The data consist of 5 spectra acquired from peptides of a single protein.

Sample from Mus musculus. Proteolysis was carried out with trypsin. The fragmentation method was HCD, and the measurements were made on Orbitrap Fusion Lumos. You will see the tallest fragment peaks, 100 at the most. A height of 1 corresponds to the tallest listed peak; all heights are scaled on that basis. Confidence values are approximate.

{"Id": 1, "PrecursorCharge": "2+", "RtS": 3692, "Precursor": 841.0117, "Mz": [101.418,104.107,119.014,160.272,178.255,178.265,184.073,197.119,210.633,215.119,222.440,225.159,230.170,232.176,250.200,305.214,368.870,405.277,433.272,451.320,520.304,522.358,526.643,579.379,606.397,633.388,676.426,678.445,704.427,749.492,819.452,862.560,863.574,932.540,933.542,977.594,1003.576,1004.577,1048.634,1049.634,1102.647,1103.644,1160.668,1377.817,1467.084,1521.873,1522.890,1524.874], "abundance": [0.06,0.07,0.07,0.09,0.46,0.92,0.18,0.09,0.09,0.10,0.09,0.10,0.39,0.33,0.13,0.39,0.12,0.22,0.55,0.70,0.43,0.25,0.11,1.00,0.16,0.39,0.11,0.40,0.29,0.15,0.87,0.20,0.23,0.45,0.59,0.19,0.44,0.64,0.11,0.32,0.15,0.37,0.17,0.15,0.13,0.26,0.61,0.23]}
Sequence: [TMTpro]-QSIADLAVGAK[TMTpro]
Conf.: confident
Identified fragments:
451.32  y1
522.36  y2
579.38  y3
678.45  y4
749.49  y5
862.56  y6
977.59  y7
1048.63  y8
433.27  b1
520.30  b2
633.39  b3
704.43  b4
819.45  b5
932.54  b6
1003.58  b7
1102.65  b8
405.28  a1
305.21  tag ion

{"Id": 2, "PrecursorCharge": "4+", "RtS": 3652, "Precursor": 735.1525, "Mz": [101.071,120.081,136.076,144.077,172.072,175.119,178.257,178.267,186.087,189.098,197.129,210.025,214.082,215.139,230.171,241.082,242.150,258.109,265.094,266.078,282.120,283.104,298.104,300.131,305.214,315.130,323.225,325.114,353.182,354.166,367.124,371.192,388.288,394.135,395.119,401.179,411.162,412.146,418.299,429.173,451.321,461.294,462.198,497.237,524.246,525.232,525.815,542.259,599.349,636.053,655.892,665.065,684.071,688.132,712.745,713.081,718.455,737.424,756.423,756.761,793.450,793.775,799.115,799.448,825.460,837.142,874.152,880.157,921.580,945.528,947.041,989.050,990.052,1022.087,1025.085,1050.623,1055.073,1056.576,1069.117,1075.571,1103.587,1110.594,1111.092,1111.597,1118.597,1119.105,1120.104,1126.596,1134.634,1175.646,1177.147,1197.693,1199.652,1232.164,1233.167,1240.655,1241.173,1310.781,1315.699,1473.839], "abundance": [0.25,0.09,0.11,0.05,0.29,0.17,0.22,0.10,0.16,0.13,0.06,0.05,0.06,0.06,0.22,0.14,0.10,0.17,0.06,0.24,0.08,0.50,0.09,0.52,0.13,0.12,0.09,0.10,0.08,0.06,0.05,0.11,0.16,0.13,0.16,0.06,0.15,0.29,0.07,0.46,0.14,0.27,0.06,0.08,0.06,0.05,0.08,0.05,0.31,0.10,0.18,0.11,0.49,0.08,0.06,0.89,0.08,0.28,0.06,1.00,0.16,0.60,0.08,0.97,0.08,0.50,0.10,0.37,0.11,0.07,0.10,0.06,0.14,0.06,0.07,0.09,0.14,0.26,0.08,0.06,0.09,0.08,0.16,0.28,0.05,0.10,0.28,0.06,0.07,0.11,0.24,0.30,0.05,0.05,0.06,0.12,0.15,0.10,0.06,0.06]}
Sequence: NGQEIQMSGSK[TMTpro]YIFESVGAK[TMTpro]R
Conf.: confident
Identified fragments:
175.12  y1
921.58  y6
461.29  y6++
1050.62  y7
525.82  y7++
1197.69  y8
599.35  y8++
1310.78  y9
655.89  y9++
1473.84  y10
737.42  y10++
636.05  y11+++
665.07  y12+++
684.07  y13+++
1069.12  y14++
713.08  y14+++
1134.63  y15++
756.76  y15+++
799.45  y16+++
837.14  y17+++
880.16  y18+++
172.07  b2
300.13  b3
429.17  b4
542.26  b5
718.46  y4-NH3
282.12  b3-H2O
283.10  b3-NH3
411.16  b4-H2O
412.15  b4-NH3
524.25  b5-H2O
525.23  b5-NH3
144.08  a2
401.18  a4
186.09  internal GQ
242.15  internal IQ
258.11  internal QE
315.13  internal GQE
353.18  internal QEI-H2O
371.19  internal QEI
101.07  immonium Q
120.08  immonium F
136.08  immonium Y
305.21  tag ion

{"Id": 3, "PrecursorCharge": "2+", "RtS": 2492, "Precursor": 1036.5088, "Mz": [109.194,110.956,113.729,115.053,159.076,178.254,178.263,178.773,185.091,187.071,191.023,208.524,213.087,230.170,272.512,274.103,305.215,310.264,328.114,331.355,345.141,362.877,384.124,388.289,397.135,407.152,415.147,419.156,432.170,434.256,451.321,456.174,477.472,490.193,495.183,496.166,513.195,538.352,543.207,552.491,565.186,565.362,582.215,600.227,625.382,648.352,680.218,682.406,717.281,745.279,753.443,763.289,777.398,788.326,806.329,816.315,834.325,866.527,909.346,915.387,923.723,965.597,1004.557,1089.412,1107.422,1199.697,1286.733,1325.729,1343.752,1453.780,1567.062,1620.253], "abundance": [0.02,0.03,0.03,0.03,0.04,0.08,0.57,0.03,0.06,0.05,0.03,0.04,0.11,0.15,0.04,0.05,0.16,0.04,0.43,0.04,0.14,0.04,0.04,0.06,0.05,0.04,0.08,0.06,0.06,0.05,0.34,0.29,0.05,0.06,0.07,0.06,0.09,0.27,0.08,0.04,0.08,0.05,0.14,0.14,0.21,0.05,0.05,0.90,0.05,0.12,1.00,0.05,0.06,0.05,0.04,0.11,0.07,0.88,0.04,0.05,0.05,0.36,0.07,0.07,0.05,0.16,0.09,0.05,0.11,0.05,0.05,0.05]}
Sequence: DASPDDQGSYAVIAGSSK[TMTpro]
Conf.: confident
Identified fragments:
451.32  y1
538.35  y2
625.38  y3
682.41  y4
753.44  y5
866.53  y6
965.60  y7
1199.70  y9
1286.73  y10
1343.75  y11
187.07  b2
274.10  b3
1107.42  b11
1325.73  y11-H2O
1089.41  b11-H2O
159.08  a2
185.09  internal SP
213.09  internal PD
328.11  internal PDD
415.15  internal SPDD
456.17  internal PDDQ
513.20  internal PDDQG
600.23  internal PDDQGS
305.22  tag ion

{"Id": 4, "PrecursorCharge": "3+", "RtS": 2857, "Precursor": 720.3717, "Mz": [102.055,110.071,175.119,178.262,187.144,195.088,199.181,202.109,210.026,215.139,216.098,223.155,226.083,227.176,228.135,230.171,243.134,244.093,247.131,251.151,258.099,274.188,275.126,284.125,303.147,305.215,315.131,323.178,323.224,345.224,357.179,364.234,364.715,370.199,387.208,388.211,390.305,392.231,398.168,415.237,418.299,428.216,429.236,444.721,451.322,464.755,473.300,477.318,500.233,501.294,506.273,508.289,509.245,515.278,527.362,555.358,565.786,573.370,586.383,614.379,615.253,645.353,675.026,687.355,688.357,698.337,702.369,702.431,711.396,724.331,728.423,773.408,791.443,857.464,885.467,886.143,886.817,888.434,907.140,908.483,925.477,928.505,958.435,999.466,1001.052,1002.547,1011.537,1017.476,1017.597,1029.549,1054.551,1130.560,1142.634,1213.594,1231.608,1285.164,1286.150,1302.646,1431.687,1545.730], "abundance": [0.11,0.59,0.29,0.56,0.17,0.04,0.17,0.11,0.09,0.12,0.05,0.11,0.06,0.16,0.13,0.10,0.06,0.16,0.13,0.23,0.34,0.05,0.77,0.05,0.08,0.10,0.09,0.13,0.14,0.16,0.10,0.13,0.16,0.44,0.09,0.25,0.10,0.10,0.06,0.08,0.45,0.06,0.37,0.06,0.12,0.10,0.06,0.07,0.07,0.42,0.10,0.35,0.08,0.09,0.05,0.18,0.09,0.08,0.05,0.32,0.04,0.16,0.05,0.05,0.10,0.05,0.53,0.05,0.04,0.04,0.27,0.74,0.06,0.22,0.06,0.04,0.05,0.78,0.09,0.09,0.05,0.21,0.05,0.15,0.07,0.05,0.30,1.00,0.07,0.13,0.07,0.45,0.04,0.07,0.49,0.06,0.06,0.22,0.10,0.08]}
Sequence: HHLIINEATLEDAGHYAVR
Conf.: confident
Identified fragments:
175.12  y1
274.19  y2
345.22  y3
508.29  y4
645.35  y5
323.18  y5++
702.37  y6
773.41  y7
387.21  y7++
888.43  y8
444.72  y8++
1017.48  y9
509.25  y9++
1130.56  y10
565.79  y10++
1231.61  y11
1302.65  y12
1431.69  y13
1545.73  y14
275.13  b2
388.21  b3
501.29  b4
251.15  b4++
614.38  b5
728.42  b6
364.72  b6++
857.46  b7
429.24  b7++
928.51  b8
464.76  b8++
1029.55  b9
515.28  b9++
1142.63  b10
999.47  y9-H2O
500.23  y9-H2O++
1213.59  y11-H2O
370.20  b3-H2O
711.40  b6-NH3
506.27  b9-H2O++
247.13  a2
473.30  a4
586.38  a5
187.14  internal TL-CO
195.09  internal GH
199.18  internal LI-CO
215.14  internal TL
216.10  internal NE-CO
226.08  internal NE-H2O
227.18  internal LI
228.14  internal IN
243.13  internal LE
244.09  internal NE
315.13  internal NEA
357.18  internal INE
364.23  internal HLI
428.22  internal INEA
477.32  internal HLII
102.06  immonium E
110.07  immonium H

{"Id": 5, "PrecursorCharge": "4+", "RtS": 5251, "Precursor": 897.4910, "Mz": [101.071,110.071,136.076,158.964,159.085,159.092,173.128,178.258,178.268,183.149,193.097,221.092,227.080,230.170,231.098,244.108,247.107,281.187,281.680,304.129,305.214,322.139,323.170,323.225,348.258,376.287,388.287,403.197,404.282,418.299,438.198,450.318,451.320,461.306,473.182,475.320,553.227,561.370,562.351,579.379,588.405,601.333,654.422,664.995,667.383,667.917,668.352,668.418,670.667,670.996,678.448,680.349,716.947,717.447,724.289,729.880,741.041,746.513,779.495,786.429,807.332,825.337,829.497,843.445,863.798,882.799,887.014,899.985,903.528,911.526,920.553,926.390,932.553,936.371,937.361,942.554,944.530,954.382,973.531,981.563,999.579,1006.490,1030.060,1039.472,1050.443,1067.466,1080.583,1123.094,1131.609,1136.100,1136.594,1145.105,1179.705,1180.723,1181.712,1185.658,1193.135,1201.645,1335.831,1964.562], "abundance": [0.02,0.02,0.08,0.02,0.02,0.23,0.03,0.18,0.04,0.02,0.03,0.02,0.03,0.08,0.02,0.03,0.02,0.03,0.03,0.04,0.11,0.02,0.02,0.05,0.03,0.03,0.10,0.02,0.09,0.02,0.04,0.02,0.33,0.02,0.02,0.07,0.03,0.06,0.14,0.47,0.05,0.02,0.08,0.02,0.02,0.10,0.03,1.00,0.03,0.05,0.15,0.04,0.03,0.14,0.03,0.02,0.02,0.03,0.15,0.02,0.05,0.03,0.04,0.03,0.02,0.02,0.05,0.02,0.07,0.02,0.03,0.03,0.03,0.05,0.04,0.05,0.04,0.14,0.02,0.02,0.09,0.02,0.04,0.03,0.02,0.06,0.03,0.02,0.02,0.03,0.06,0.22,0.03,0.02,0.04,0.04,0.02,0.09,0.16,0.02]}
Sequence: [TMTpro]-VALEWK[TMTpro]PPQDDGNTEIWGYTVQK[TMTpro]
Conf.: confident
Identified fragments:
451.32  y1
579.38  y2
678.45  y3
779.50  y4
942.55  y5
999.58  y6
1185.66  y7
404.28  b1
475.32  b2
588.41  b3
717.45  b4
903.53  b5
1335.83  b6
668.42  b6++
716.95  b7++
829.50  b9++
887.01  b10++
944.53  b11++
1030.06  b13++
1080.58  b14++
1145.11  b15++
1201.65  b16++
561.37  y2-H2O
562.35  y2-NH3
281.68  y2-NH3++
981.56  y6-H2O
1136.10  b15-H2O++
1136.59  b15-NH3++
1193.14  b16-NH3++
376.29  a1
193.10  internal GY-CO
221.09  internal GY
231.10  internal TE
244.11  internal WG
304.13  internal GYT-H2O
322.14  internal GYT
323.17  internal PPQ
438.20  internal PPQD
553.23  internal PPQDD
101.07  immonium Q
136.08  immonium Y
159.09  immonium W
305.21  tag ion

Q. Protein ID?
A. Myosin-binding protein C, cardiac-type (Mybpc3, O70468).

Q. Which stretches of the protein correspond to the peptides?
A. DASPDDQGSYAVIAGSSK (70-87), NGQEIQMSGSKYIFESVGAKR (395-415), HHLIINEATLEDAGHYAVR (506-524), QSIADLAVGAK (545-555), VALEWKPPQDDGNTEIWGYTVQK (1078-1100).

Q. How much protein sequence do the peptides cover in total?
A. 92 of 1270 residues, which is 7%.